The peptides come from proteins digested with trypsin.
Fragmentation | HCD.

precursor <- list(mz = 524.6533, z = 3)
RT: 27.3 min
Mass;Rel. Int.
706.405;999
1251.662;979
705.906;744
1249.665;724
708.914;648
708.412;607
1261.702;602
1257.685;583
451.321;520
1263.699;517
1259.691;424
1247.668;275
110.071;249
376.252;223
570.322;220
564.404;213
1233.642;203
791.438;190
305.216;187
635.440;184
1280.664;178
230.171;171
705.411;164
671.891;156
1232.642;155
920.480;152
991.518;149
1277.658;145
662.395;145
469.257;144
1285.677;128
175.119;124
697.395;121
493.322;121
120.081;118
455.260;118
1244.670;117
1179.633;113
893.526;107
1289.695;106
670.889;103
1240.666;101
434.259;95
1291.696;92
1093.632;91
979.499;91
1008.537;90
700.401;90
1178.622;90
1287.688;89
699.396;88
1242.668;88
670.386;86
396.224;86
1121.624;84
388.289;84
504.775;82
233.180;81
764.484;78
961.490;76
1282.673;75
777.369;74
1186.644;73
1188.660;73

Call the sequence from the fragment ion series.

The precursor sits at m/z 524.6533 with charge 3+, so the neutral mass is 1570.938 Da.

y ladder, starting at 19.018 for water plus a proton, read from the C-terminus:
y1 451.321: +432.303 = K(+304.21)
y2 564.404: +113.083 = L/I
y3 635.440: +71.036 = A
y4 764.484: +129.044 = E
y5 893.526: +129.042 = E
Last y ion to MH+: 678.42 = a stretch that the mass alone does not identify

Take a proton (1.007) as the start and read the b series from the N-terminus:
b1 376.252: +375.245 = A with the terminal +304.21
b(n) 1008.537: +632.285 = a stretch that the mass alone does not identify
b(n) 1121.624: +113.087 = L/I
The gap from the last b ion to the whole peptide (MH+, less water) is 432.31, which corresponds to K(+304.21)

b 376.252 plus y 893.526 differs from the neutral mass plus two protons by 303.17 = a gap that fits F + R (order open)

The steps fix (tmtpro)-A<gap 303.17>EEALK(tmtpro), where a mass stands for residues that they leave open. Leu and Ile weigh the same, so both are written L.

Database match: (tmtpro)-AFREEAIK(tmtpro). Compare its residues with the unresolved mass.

Gap 303.17 -> FR (303.170)
Calculated mass 1570.933 Da; observed 1570.938 Da.

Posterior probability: 0.99
What each peak is: {"y1": 451.321, "b1": 376.252, "y2": 564.404, "b4-NH3": 791.438, "tag ion": 305.216, "y3": 635.440, "b5-NH3": 920.480, "b6-NH3": 991.518, "b3-NH3": 662.395, "b5(2+)": 469.257, "Imm-F": 120.081, "y5": 893.526, "a7": 1093.632, "b6": 1008.537, "b4-NH3(2+)": 396.224, "b7": 1121.624, "b6(2+)": 504.775, "y4": 764.484}